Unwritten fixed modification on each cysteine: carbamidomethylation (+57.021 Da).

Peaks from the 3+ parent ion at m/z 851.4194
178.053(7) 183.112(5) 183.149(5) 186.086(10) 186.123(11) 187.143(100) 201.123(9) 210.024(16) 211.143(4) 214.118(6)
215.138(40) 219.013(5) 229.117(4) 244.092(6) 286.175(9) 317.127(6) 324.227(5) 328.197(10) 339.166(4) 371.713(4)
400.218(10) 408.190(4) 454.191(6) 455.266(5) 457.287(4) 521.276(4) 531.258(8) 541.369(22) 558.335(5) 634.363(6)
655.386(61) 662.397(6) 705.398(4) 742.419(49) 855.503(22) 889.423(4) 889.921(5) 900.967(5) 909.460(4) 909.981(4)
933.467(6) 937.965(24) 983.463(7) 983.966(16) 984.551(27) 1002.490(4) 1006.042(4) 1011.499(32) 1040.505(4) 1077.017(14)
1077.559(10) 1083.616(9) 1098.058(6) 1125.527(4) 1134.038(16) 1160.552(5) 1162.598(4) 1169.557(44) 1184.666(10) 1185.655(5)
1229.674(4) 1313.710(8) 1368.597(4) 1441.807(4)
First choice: TIANMFGSCEKETVELSPTGRPK (prob. 0.99)
Elemental formula: C108H178N30O37S2
Theoretical neutral mass: 2551.2411 Da
Precursor mass error: -1.8 ppm
Bond coverage: 16 of 22
Protein: Lymphocyte-specific helicase (Hells, Q60848)
Precursor neutral mass: 2551.236 Da
Order not shown by the fragments: T1-I2, S8-E10, G20-K23
Fragment ions: 183.112 is internal TV-H2O; 186.086 is internal AN; 187.143 is a(2); 201.123 is internal TV; 215.138 is b(2); 229.117 is internal VE; 286.175 is b(3); 317.127 is internal ANM; 328.197 is y(6)++; 371.713 is y(7)++; 400.218 is b(4); 457.287 is y(4); 531.258 is b(5); 558.335 is y(5); 655.386 is y(6); 742.419 is y(7); 855.503 is y(8); 909.460 is y(16)++; 937.965 is y(17)++; 984.551 is y(9); 1002.490 is y(18)-H2O++; 1011.499 is y(18)++; 1083.616 is y(10); 1125.527 is y(20)-NH3++; 1134.038 is y(20)++; 1160.552 is y(21)-H2O++; 1169.557 is y(21)++; 1184.666 is y(11); 1185.655 is y(11) iso1; 1313.710 is y(12); 1368.597 is b(12); 1441.807 is y(13)

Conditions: Origin (species): Mus musculus. Data acquired on Q Exactive Plus.